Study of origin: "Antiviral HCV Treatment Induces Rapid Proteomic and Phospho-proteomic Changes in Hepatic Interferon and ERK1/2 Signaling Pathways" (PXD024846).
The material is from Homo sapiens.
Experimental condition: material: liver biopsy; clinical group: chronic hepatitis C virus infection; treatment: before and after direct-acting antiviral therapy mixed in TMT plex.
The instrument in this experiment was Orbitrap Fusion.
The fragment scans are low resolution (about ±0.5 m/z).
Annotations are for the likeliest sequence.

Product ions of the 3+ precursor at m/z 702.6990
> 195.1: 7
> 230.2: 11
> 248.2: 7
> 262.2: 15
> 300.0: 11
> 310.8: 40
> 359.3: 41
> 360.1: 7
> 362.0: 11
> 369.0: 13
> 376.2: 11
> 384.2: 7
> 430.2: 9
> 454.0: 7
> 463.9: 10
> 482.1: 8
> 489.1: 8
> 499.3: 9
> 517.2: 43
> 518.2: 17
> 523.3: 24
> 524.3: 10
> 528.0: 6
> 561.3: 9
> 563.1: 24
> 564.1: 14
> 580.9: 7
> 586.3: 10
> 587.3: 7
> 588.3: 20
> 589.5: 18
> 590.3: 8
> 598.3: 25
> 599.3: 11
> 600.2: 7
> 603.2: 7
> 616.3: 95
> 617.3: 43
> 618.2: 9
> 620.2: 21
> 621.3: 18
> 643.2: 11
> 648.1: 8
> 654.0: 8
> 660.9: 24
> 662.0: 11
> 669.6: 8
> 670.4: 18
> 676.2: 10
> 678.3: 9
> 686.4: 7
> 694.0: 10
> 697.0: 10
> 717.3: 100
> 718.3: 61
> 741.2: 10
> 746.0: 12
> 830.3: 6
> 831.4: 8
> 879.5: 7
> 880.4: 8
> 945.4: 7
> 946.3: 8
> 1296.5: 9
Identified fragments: 369.0 (y3 +PPR), 523.3 (y5 +PG), 262.2 (y5++), 620.2 (y6 +P), 310.8 (y6++), 717.3 (y7 +P), 359.3 (y7++), 945.4 (y9 +DI), 1296.5 (y12 +S(+79.97)PS), 746.0 (y14++ +PP), 430.2 (b2 +(+229.16)-SI), 517.2 (b3 +S), 616.3 (b4 +V), 603.2 (y6-NH3), 499.3 (b3-H2O), 598.3 (b4-H2O), 879.5 (b7-H3PO4), 686.4 (b11-H2O++), 588.3 (a4), 670.4 (prec-H3PO4+++), 518.2 (b3 13C), 524.3 (y5 13C), 599.3 (b4-H2O 13C), 617.3 (b4 13C), 718.3 (y7 13C)
Interpretation: (+229.16)-SISVPPS(+79.97)PSDIPPPGPPR [likely, 70%] or (+229.16)-SISVPPSPS(+79.97)DIPPPGPPR [unlikely, 30%]
The doubt is over which residue is modified.
Protein: Pleckstrin homology domain-containing family A member 7 (PLEKHA7, Q6IQ23) | Location: 563-580 | Organism: Homo sapiens | Measured neutral mass: 2105.075 Da